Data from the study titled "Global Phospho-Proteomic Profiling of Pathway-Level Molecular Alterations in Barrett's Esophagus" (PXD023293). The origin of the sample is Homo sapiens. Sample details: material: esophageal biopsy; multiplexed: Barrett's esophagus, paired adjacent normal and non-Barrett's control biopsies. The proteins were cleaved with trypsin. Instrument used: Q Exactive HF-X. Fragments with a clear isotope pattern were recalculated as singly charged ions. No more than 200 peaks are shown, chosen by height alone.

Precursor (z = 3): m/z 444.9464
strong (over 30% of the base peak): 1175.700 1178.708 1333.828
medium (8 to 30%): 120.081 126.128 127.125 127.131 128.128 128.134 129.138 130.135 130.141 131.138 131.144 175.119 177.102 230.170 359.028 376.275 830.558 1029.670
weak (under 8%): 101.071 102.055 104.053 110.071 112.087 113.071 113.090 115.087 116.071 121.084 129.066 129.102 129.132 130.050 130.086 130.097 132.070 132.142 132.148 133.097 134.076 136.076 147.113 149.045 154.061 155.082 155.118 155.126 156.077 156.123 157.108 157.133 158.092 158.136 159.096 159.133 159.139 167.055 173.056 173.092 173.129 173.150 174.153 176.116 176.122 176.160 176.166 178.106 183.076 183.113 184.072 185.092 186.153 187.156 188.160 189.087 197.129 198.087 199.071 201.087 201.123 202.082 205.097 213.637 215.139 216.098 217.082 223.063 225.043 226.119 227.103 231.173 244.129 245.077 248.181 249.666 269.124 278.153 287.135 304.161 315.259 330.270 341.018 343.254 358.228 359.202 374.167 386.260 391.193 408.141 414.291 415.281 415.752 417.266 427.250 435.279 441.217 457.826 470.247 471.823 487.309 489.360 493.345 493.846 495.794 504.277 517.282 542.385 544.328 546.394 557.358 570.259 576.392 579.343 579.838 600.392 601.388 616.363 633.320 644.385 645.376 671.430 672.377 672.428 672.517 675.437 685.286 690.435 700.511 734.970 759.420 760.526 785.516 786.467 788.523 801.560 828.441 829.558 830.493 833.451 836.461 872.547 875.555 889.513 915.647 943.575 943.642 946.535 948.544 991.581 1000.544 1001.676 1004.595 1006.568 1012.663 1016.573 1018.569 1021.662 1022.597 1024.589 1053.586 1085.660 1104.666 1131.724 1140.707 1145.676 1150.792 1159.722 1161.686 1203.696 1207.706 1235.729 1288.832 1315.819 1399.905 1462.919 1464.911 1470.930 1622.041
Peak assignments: [(175.12, "y1"), (304.16, "y2"), (391.19, "y3"), (504.28, "y4"), (633.32, "y5"), (495.79, "y6++"), (343.25, "b1"), (700.51, "b2"), (829.56, "b3"), (415.28, "b3++"), (471.82, "b4++"), (1029.67, "b5"), (157.11, "y1-H2O"), (158.09, "y1-NH3"), (287.14, "y2-NH3"), (374.17, "y3-NH3"), (244.13, "y4-NH3++"), (1140.71, "b6-H2O"), (315.26, "a1"), (672.52, "a2"), (801.56, "a3"), (1001.68, "a5"), (102.06, "imm. E"), (112.09, "imm. R-NH3"), (230.17, "intact tag"), (126.13, "reporter"), (127.13, "reporter"), (127.13, "reporter"), (128.13, "reporter"), (128.13, "reporter"), (129.13, "reporter"), (129.14, "reporter"), (130.14, "reporter"), (130.14, "reporter"), (131.14, "reporter"), (131.14, "reporter"), (113.09, "imm. R-NH3 13C"), (132.14, "reporter 13C"), (132.15, "reporter 13C"), (159.10, "y1-NH3 13C"), (176.12, "y1 13C"), (231.17, "intact tag 13C")]
Proposed peptide: (tmt)-LK(tmt)EISER
Confidence in the match: 0.99
Formula: C53[13C]8H107N13[15N]2O17; Calculated monoisotopic mass: 1331.8178 Da; Precursor mass error: -0.4 ppm; Share of listed intensity explained: 44%; Cleavages seen: 6 of 6; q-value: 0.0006; Protein: Protein bicaudal D homolog 2 (BICD2, Q8TD16); Residues: 232-238; Neutral mass: 1331.817 Da; Residues whose order the peaks leave open: none